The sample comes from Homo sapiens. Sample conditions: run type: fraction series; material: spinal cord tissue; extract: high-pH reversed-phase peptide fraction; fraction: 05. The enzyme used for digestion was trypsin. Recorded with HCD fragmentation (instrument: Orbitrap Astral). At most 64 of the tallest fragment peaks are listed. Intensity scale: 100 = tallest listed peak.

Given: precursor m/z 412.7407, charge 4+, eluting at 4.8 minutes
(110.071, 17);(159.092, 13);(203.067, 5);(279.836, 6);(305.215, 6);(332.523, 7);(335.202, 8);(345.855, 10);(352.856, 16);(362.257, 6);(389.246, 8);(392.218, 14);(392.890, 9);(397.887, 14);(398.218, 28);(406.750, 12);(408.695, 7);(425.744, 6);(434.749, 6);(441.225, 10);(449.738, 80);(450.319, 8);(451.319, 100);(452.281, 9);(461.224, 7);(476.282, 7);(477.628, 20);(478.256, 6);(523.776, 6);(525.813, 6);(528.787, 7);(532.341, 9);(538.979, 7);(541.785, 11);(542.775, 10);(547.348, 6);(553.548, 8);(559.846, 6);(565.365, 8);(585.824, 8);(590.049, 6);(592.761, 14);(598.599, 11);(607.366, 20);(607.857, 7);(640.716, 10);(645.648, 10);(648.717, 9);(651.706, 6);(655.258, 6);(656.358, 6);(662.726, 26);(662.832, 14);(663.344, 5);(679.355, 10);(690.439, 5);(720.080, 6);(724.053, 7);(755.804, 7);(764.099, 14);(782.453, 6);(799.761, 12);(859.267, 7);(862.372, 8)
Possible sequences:
#1 (+304.21)-LNHNDWIK(+304.21) (confidence 0.98)
Mods: a TMTpro tag on the N-terminus and a TMTpro tag on K8 | Formula: C63[13C]14H120N16[15N]4O19 | Calculated mass: 1646.9390 Da | Mass error: -3.2 ppm | Share of listed intensity explained: 35% | Backbone bonds with an ion: 6 of 7 | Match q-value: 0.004 | From protein: V-type proton ATPase subunit C 1 (ATP6V1C1, P21283) | Position in protein: 192-199 | Species: Homo sapiens | Neutral mass: 1646.934 Da | Residues whose order the peaks leave open: L1-N2
Fragment matches:
y1	451.319
b5^2	449.738
imm H	110.071
b4^2	392.218
imm W	159.092
b5-NH3^2	441.225
b6^2	542.775
b2	532.341
b3^2	335.202
intact tag	305.215